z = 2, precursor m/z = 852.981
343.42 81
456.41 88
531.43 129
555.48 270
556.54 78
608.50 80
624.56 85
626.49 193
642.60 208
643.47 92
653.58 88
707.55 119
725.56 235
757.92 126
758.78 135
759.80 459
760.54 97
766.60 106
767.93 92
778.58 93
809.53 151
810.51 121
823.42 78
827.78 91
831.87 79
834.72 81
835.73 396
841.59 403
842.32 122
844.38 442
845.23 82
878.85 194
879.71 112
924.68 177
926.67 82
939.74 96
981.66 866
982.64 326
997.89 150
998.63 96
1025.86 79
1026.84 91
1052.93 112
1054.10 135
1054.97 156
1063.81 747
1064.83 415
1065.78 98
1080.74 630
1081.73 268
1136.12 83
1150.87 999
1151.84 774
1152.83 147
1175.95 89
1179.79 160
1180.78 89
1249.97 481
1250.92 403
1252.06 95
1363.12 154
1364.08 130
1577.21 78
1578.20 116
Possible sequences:
- KDVIVSPSILSANFSK - 99%
Modifications: none
Chemical formula: C77H129N19O24
Theoretical neutral mass: 1703.9458 Da
Explained intensity: 45%
Backbone bonds with an ion: 7 of 15
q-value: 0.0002
From protein: ribulose-phosphate 3-epimerase (SELMODRAFT_154018, D8S0X1)
Protein's organism: Selaginella moellendorffii
Measured neutral mass: 1703.947 Da
Order not shown by the fragments: D2-V3, P7-I9, S11-K16
Annotated peaks: b3+ (343.42) | b4+ (456.41) | b5+ (555.48) | b5+ iso1 (556.54) | b6-H2O+ (624.56) | b6+ (642.60) | b6+ iso1 (643.47) | y6+ (653.58) | y7+ (766.60) | b8-NH3+ (809.53) | precursor-H2O++ (844.38) | b9+ (939.74) | b10+ (1052.93) | y10+ (1063.81) | y10+ iso1 (1064.83) | y11+ (1150.87) | y11+ iso1 (1151.84) | y12+ (1249.97) | y12+ iso1 (1250.92) | y13+ (1363.12) | y13+ iso1 (1364.08) | y15+ (1577.21)

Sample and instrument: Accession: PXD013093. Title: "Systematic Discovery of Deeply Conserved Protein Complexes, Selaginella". Sample source (organism): Selaginella moellendorffii. Proteolysis: trypsin. Mass spectrometer: Orbitrap Fusion Lumos. The fragment scans are low resolution (about ±0.5 m/z).